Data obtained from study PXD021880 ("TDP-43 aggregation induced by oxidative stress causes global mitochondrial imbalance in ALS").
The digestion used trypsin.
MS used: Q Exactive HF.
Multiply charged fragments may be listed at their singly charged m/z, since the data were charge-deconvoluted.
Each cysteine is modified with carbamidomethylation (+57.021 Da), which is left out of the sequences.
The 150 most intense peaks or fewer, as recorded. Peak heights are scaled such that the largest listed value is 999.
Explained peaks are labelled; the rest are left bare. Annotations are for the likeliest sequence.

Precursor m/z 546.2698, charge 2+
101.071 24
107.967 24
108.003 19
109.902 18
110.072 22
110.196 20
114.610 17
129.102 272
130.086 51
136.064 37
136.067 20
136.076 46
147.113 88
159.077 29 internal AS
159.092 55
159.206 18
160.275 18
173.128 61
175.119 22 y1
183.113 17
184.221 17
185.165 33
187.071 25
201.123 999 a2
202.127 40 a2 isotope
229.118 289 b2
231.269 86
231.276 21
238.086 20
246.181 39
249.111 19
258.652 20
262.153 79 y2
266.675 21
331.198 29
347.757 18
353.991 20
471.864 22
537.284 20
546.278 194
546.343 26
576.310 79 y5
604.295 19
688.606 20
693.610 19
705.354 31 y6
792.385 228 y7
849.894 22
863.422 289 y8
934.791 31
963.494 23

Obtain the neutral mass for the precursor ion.
Neutral mass: 1090.525 Da; formula: (m/z − 1.00728) × 2.

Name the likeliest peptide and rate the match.
1. DIASENSISR [confident]

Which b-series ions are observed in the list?
b2.

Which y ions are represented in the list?
y1, y2, y5, y6, y7 and y8.

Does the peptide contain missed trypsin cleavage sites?
No.